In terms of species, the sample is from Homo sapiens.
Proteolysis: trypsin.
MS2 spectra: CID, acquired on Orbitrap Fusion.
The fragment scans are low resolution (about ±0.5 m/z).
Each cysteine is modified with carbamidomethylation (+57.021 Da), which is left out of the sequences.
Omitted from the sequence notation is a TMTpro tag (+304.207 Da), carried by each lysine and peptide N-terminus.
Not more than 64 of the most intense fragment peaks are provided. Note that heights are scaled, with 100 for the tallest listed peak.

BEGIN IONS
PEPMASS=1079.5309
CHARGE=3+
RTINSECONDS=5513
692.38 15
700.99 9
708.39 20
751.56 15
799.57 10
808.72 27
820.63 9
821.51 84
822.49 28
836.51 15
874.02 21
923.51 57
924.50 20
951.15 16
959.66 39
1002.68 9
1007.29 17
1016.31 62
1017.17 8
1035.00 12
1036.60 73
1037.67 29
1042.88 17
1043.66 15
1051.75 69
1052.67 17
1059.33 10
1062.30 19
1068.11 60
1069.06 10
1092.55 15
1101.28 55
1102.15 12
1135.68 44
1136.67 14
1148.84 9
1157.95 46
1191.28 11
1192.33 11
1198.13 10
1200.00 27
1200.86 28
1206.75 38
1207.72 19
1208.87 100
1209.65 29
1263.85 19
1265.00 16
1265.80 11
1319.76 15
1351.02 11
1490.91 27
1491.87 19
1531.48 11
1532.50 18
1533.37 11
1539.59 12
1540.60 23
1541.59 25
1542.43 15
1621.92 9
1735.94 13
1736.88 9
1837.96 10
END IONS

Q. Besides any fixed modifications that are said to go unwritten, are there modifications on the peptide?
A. The answer is no.

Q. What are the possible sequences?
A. GATSAEPGSSNHTNMGNLAVLSQGNTSSSR
How sure: 99%

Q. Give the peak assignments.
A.
ion	m/z
y7	708.39
y8 +Q	836.51
y9 +S	923.51
y10 +L	1036.60
y11 +V	1135.68
y12 +A	1206.75
y13 +L	1319.76
y15 +GN	1490.91
y16 +M	1621.92
y17 +N	1735.94
y24++	1208.87
b5	692.38
b6 +E	821.51
b12++	700.99
b13++ +T	751.56
b14++ +N	808.72
b15++ +M	874.02
b17++ +GN	959.66
b18++ +L	1016.31
b19++ +A	1051.75
b20++ +V	1101.28
b21++ +L	1157.95
b25++	1351.02
b18-H2O++	1007.29
b21-H2O++	1148.84
b6 isotope	822.49
y9 isotope	924.50
y10 isotope	1037.67
y11 isotope	1136.67
y12 isotope	1207.72
y15 isotope	1491.87
y17 isotope	1736.88

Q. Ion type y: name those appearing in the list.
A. y7, y8, y9, y10, y11, y12, y13, y15, y16, y17 and y24.

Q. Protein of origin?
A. Zinc finger protein 281 (ZNF281, Q9Y2X9), residues 374 to 403.